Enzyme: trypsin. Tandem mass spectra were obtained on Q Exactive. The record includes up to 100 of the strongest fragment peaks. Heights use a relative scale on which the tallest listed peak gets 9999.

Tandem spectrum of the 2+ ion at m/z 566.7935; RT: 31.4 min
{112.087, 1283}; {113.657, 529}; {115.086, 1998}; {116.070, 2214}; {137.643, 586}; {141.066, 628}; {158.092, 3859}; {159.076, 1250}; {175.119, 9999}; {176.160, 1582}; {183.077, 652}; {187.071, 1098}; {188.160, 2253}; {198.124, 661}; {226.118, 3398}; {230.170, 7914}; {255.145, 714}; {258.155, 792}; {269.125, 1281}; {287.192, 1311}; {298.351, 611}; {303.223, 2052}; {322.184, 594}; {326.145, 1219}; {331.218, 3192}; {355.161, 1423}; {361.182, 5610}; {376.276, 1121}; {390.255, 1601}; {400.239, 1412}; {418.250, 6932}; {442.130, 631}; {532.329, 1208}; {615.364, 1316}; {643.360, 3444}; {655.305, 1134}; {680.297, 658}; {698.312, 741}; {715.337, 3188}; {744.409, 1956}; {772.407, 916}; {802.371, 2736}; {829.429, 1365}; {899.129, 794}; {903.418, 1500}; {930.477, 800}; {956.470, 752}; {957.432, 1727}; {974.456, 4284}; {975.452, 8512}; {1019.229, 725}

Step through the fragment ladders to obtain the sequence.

Precursor neutral mass is 1131.572 Da (m/z 566.7935, charge state 2+).

In the y series, reading runs from the C-terminus and begins at water plus a proton (19.018):
y1 175.119: +156.101 = R
y ion 361.182: +186.063 = perhaps W, or A + D, or E + G (order unknown)
y ion 715.337: +354.155 = a gap, left open
y ion 802.371: +87.034 = S
Step from the final y ion to the whole peptide (MH+): 330.21 = T with the terminal +229.16

The b ions, taken from the N-terminus, build up from a proton (1.007):
b1 331.218: +330.211 = T with the terminal +229.16
b2 418.250: +87.032 = S
b4 643.360: +225.110 = perhaps P + Q (order unknown)
b5 772.407: +129.047 = E
b6 829.429: +57.022 = G
(MH+ - H2O) less the final b ion: 285.14 = perhaps E + R, or V + W (order unknown)

The complement of y 175.119 lies 129.04 from b 829.429: E

That gives [TMT6plex]-TS[225.110 Da]EGER; these steps do not settle the rest.

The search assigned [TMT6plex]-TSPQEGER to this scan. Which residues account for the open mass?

PQ accounts for the 225.110 gap (calc. 225.111).
Peptide mass: 1131.572 Da (calculated).

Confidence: 0.99
Peak labels:
112.087  imm(R-NH3)
158.092  y1-NH3
159.076  int EG-CO
175.119  y1
187.071  int EG
198.124  int PQ-CO
226.118  int PQ
230.170  cleaved tag
303.223  a1
331.218  b1
355.161  int PQE
361.182  y3
390.255  a2
400.239  b2-H2O
418.250  b2
615.364  a4
643.360  b4
698.312  y6-NH3
715.337  y6
744.409  a5
772.407  b5
802.371  y7
829.429  b6